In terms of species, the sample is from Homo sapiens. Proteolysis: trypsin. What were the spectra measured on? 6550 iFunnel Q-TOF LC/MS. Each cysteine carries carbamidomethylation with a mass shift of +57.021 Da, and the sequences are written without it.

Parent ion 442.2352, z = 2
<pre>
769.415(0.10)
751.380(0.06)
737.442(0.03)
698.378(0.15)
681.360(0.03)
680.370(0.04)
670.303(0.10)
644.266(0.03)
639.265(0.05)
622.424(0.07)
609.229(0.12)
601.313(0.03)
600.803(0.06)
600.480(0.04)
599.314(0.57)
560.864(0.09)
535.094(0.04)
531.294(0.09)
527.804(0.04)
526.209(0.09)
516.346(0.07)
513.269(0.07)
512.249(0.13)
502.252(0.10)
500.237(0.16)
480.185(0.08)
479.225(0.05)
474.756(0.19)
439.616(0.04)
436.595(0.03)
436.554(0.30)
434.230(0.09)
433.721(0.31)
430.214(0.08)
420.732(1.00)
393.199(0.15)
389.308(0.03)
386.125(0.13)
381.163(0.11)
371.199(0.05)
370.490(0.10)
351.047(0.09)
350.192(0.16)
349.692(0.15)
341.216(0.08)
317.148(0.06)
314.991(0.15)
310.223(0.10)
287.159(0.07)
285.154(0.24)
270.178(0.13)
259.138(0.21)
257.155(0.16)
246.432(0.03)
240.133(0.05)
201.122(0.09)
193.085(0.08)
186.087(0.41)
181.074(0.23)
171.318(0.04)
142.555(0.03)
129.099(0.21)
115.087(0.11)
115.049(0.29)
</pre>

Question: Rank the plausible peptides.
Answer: [+43.0058]-AAVVESHK [0.85]

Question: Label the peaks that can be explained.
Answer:
- y3, 371.199
- y4, 500.237
- y5, 599.314
- y6, 698.378
- y6(2+), 349.692
- y7, 769.415
- b1, 115.049
- b2, 186.087
- b3, 285.154
- b5, 513.269
- y6-H2O, 680.370
- y6-NH3, 681.360
- a3, 257.155
- parent-NH3(2+), 433.721
- int(AVV), 270.178